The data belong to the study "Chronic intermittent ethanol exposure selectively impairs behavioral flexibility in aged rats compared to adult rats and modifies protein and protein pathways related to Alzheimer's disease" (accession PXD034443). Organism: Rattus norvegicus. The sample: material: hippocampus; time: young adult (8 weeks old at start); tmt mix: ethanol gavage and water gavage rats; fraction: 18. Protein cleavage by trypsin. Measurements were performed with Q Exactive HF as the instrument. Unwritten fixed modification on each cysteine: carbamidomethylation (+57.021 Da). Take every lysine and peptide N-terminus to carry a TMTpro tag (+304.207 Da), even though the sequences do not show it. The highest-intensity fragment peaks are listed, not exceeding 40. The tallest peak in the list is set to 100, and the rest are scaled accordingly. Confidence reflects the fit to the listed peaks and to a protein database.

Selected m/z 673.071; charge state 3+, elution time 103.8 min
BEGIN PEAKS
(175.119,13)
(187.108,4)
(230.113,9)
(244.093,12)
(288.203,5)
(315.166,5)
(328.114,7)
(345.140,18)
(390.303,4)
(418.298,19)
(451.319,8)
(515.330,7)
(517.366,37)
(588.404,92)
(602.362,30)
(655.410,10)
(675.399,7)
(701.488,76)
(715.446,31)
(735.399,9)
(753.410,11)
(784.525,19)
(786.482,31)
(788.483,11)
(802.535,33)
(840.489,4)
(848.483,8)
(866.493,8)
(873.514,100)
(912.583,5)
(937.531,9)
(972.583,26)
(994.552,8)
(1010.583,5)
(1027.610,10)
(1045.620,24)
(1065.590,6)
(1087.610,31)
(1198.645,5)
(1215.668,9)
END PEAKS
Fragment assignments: 175.119 = y(1) | 288.203 = y(2) | 515.330 = y(4) | 602.362 = y(5) | 715.446 = y(6) | 786.482 = y(7) | 873.514 = y(8) | 972.583 = y(9) | 1087.610 = y(10) | 1215.668 = y(11) | 418.298 = b(1) | 517.366 = b(2) | 588.404 = b(3) | 701.488 = b(4) | 802.535 = b(5) | 1045.620 = b(7) | 1198.645 = y(11)-NH3 | 784.525 = b(5)-H2O | 912.583 = b(6)-H2O | 1027.610 = b(7)-H2O | 390.303 = a(1) | 187.108 = VS internal | 230.113 = TQ internal | 244.093 = QD internal | 315.166 = ISN internal | 345.140 = TQD internal
Shortlist:
* LVALTQDVSAISNLIR, 0.99
Formula: C83[13C]7H158N22[15N]2O27 | Cleavages seen: 14 of 15 | From protein: P-type phospholipid transporter (Abca1, A0A8I5ZLK5) | Protein positions: 1175-1190
Probable second peptide in the scan: VDFSLAGALNAGFK (3+), giving 451.319 = y(1) | 655.410 = y(3) | 753.410 = b(4) | 840.489 = y(5) | 866.493 = b(5) | 937.531 = b(6) | 994.552 = b(7) | 1065.590 = b(8)